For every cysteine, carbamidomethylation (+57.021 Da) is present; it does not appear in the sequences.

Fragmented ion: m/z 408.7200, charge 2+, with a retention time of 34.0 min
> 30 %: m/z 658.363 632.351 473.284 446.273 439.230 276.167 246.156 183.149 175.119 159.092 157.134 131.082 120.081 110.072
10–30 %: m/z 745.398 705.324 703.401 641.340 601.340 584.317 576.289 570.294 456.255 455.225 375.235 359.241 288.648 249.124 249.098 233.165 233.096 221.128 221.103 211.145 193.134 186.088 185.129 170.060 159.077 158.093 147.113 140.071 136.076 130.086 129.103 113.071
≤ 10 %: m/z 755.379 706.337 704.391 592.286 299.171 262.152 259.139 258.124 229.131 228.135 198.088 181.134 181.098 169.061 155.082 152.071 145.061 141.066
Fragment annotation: [(175.12, "y1"), (246.16, "y2"), (359.24, "y3"), (473.28, "y4"), (601.34, "y5"), (658.36, "y6"), (745.40, "y7"), (159.08, "b2"), (158.09, "y1-NH3"), (229.13, "y2-NH3"), (456.26, "y4-NH3"), (584.32, "y5-NH3"), (641.34, "y6-NH3"), (141.07, "b2-H2O"), (198.09, "b3-H2O"), (131.08, "a2"), (299.17, "int(NLA)")]
First choice: ASGQNLAR
Confidence: 0.99
Elemental formula: C32H57N13O12; Precursor mass error: +0.6 ppm

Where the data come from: Organism(s): Homo sapiens. Note that fragmentation was by HCD.